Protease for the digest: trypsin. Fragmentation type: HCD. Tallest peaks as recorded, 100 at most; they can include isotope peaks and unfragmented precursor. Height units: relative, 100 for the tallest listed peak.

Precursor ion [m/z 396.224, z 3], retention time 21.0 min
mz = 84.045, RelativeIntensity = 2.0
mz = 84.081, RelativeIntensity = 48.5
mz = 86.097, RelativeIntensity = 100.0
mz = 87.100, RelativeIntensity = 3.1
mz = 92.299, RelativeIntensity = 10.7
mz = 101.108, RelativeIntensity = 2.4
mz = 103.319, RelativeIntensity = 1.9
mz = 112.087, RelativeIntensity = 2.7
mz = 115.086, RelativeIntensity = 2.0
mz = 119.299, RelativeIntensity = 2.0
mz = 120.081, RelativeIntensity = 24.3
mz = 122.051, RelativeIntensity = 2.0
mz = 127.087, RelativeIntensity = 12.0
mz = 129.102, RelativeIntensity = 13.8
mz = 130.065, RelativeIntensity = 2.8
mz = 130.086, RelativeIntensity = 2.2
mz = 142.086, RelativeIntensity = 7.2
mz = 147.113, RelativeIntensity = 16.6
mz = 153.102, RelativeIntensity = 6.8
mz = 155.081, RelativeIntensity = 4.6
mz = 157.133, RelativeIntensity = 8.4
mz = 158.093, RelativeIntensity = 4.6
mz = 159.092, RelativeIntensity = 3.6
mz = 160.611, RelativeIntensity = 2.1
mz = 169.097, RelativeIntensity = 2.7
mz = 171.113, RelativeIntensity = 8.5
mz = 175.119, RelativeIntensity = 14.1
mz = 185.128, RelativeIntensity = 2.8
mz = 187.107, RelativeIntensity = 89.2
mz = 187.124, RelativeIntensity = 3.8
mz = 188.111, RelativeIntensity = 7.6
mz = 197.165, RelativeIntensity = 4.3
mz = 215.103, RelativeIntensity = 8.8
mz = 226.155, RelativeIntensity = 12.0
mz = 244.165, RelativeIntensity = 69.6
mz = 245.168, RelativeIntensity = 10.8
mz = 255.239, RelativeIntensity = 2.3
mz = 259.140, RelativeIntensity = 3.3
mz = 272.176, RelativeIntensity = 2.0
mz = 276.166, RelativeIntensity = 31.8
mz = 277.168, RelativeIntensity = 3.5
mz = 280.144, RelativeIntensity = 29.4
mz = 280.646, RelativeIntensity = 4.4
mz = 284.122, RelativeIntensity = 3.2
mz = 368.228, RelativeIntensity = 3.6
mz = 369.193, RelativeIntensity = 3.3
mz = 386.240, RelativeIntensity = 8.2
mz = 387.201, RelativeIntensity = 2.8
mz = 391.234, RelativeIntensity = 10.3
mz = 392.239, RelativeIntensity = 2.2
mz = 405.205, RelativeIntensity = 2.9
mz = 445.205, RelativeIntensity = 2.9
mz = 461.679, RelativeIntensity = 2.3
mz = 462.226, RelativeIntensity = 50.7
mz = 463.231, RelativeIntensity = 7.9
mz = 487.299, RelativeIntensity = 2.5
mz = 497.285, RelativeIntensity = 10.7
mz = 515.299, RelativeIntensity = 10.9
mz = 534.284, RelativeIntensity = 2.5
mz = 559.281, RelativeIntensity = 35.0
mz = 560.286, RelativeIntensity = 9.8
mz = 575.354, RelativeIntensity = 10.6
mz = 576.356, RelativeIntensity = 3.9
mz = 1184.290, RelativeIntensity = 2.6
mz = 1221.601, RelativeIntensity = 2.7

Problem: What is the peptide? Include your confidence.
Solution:
#1 KWLSLPGETR - 99%

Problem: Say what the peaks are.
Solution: 84.05 E-H2O immonium, 84.08 K-NH3 immonium, 86.10 L/I immonium, 87.10 L/I immonium iso1, 101.11 a1, 112.09 R-NH3 immonium, 127.09 internal PG-CO, 155.08 internal PG, 158.09 b2(2+), 159.09 W immonium, 175.12 y1, 259.14 y2-NH3, 276.17 y2, 277.17 y2 iso1, 280.14 y5(2+), 280.65 y5(2+) iso1, 284.12 internal PGE, 387.20 y3-H2O, 405.21 y3, 445.21 y4-NH3, 462.23 y4, 463.23 y4 iso1, 487.30 a4, 497.29 b4-H2O, 515.30 b4, 559.28 y5, 560.29 y5 iso1

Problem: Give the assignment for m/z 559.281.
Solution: The m/z 559.281 peak is y5, meaning the last 5 residues (PGETR), charge 1+.